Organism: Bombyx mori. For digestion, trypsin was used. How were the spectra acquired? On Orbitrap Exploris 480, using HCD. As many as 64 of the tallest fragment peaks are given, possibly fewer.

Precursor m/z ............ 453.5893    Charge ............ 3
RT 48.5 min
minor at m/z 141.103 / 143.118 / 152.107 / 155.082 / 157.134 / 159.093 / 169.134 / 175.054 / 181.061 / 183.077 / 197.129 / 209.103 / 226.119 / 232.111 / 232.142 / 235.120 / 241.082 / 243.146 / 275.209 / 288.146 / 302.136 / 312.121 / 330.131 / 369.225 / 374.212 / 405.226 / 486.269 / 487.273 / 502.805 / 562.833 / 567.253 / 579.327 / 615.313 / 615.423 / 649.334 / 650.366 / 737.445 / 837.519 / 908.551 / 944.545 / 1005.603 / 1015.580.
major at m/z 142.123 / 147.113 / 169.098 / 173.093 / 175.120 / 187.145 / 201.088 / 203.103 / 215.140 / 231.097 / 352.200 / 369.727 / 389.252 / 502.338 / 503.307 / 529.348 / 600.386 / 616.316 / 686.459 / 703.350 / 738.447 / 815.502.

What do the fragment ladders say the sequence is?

The precursor's neutral mass is 1357.746 Da, given m/z 453.5893 and charge 3+.

y ladder (C-terminus first), start = water + proton (19.018):
y1 147.113: +128.095 = K
y2 275.209: +128.096 = K
y3 389.252: +114.043 = N
y4 502.338: +113.086 = L/I
y5 615.423: +113.085 = L/I
y6 686.459: +71.036 = A
y7 815.502: +129.043 = E
y8 944.545: +129.043 = E
y9 1015.580: +71.035 = A
Subtract the last y ion from the whole peptide (MH+): 343.17 = an unread stretch

Reading, N- to C-terminus: [343.17]AEEALLNKK (unresolved stretches are given as masses). Mass does not tell L from I, so L stands for either.

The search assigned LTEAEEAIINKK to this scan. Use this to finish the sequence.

The gap of 343.17 is LTE, calculated 343.174.
Whole peptide: calculated 1357.745 Da, measured 1357.746.

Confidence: confident, 99%
Fragment matches: 147.113 -> y1 | 187.145 -> a2 | 197.129 -> b2-18 | 215.140 -> b2 | 275.209 -> y2 | 302.136 -> internal-TEA | 312.121 -> internal-EAE-18 | 330.131 -> internal-EAE | 389.252 -> y3 | 502.338 -> y4 | 615.423 -> y5 | 686.459 -> y6 | 815.502 -> y7 | 944.545 -> y8 | 1015.580 -> y9